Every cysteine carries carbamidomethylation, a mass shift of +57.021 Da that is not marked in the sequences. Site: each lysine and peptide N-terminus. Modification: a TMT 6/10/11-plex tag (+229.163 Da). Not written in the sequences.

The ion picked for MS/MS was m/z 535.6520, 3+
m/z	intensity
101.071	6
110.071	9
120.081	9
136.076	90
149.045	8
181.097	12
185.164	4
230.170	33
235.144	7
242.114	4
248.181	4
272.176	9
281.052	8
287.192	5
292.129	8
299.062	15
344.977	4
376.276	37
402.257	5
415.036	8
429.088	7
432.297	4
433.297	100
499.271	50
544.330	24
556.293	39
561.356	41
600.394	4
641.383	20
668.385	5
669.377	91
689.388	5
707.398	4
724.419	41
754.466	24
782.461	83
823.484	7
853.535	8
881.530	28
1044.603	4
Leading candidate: GPN(+0.98)GLLVYQGK (prob. 0.98)
Modified residues: deamidation on N3; Calculated monoisotopic mass: 1603.9339 Da; Precursor mass error: +0.1 ppm; Bond coverage: 9 of 10; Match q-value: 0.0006; Protein: NADH-cytochrome b5 reductase 3 (Cyb5r3, P20070); Protein's organism: Rattus norvegicus; Precursor neutral mass: 1603.934 Da
Peaks accounted for:
376.276	y1
433.297	y2
561.356	y3
724.419	y4
823.484	y5
287.192	b1
499.271	b3
556.293	b4
669.377	b5
782.461	b6
881.530	b7
544.330	y3-NH3
707.398	y4-NH3
641.383	a5
754.466	a6
853.535	a7
292.129	YQ internal
101.071	Imm-Q
136.076	Imm-Y
230.170	tag ion

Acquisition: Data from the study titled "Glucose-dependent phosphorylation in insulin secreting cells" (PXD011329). Species: Rattus norvegicus. Experimental condition: strain: INS-1E; material: cell lysate; medium: Krebs-Ringer bicarbonate HEPES buffer; multiplexed conditions: high glucose 16.7 mM and low glucose 2.5 mM at 5, 30 and 60 min. Digest: trypsin. Data were collected on LTQ Orbitrap Elite.